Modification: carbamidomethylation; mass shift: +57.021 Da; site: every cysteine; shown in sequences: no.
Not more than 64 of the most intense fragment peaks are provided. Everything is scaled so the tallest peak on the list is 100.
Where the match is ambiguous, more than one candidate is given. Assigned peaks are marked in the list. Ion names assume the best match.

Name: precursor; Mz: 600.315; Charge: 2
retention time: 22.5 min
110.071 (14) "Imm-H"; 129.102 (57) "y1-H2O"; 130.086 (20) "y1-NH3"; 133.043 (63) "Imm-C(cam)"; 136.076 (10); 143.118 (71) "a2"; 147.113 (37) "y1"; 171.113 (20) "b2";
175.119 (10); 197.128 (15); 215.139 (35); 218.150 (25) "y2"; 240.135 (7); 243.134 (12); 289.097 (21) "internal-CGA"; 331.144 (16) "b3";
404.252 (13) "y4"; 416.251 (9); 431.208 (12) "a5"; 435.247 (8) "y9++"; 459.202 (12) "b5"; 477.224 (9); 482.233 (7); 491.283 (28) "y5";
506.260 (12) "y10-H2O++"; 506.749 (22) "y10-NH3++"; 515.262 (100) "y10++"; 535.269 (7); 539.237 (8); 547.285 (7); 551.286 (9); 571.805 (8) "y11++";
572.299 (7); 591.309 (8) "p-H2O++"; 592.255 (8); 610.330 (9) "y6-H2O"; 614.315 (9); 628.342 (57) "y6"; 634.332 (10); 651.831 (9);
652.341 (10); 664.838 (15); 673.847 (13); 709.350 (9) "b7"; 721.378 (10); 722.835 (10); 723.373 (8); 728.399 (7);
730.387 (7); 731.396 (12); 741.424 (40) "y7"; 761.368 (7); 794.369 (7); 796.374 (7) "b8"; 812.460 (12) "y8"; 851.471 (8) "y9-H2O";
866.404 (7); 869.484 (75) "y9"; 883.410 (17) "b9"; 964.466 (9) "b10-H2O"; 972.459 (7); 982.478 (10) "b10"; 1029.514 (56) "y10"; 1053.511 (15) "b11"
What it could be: {"GLCGAIHSSVAK": "99%"}
Chemical formula: C50H86N16O16S
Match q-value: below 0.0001
From protein: ATP synthase F(1) complex subunit gamma, mitochondrial (Atp5f1c, Q91VR2)
Location: 101-112
Measured neutral mass: 1198.615 Da
Residues whose order the peaks leave open: none

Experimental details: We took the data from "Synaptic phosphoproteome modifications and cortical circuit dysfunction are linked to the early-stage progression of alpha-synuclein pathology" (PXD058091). Origin (species): Mus musculus. Recorded for this sample: strain: C57; material: sensorimotor cortex homogenate; treatment: monomeric alpha-synuclein (control); time: 3 months post-injection; extract: phosphopeptide enrichment (PolyMAC). Proteins were cut into peptides with trypsin. Instrument: Orbitrap Fusion Lumos (fragmentation by HCD).